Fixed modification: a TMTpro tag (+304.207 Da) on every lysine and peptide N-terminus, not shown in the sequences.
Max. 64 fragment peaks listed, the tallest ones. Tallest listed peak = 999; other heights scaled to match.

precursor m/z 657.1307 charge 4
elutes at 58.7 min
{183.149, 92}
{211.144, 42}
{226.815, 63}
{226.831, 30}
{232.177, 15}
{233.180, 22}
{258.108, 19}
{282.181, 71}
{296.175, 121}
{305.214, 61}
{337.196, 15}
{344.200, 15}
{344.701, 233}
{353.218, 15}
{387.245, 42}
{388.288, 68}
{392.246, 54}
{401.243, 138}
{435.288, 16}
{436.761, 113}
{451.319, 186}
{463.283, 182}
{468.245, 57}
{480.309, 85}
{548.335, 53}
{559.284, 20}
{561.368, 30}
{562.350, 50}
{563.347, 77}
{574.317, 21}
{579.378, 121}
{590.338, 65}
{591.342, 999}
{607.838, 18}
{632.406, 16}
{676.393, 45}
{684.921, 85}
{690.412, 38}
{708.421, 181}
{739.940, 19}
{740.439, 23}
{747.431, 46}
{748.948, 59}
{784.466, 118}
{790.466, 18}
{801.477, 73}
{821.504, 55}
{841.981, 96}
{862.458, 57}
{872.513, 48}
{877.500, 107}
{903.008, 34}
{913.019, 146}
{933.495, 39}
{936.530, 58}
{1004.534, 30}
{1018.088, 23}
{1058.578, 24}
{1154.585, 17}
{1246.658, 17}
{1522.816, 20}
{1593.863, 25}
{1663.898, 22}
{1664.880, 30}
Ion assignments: 183.15 internal-PL-CO, 211.14 internal-PL, 258.11 internal-EQ, 282.18 internal-PLA, 305.21 cleaved tag, 353.22 internal-PLAA, 392.25 b1+, 435.29 a2+, 451.32 y1+, 463.28 b2+, 468.25 internal-PLAAD, 548.34 internal-KD, 561.37 y2-H2O+, 562.35 y2-NH3+, 563.35 a3+, 574.32 b3-NH3+, 579.38 y2+, 591.34 b3+, 632.41 internal-AQK, 676.39 internal-QKD, 684.92 y6++, 690.41 y3-H2O+, 708.42 y3+, 739.94 y7-H2O++, 740.44 y7-NH3++, 747.43 internal-DAQK, 748.95 y7++, 784.47 y8++, 790.47 internal-KDIE, 801.48 b5+, 821.50 y4+, 841.98 y9++, 872.51 b6+, 877.50 y10++, 903.01 b12++, 913.02 y11++, 936.53 y5+, 1018.09 y13++, 1058.58 b8+
Best hit: SAQPLAADAQKDIEQK
ID confidence: very strong, 99%
Modifications: only the fixed ones
Chemical formula: C96[13C]21H196N24[15N]6O36
Monoisotopic mass: 2624.4955 Da
Precursor mass error: -0.7 ppm
Explained intensity: 72%
Cleavages seen: 14 of 15
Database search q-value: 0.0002
Species: Bdellovibrio bacteriovorus
Precursor neutral mass: 2624.494 Da

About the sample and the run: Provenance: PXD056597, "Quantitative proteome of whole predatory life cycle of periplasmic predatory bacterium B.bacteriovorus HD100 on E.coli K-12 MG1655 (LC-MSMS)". The material is from Bdellovibrio bacteriovorus HD100. Sample conditions: strain: HD100 and K-12 MG1655; material: cell pellet; genotype: wild type; medium: Ca/HEPES buffer. Peptides were generated by digestion with trypsin. Data were collected on Orbitrap Fusion Lumos.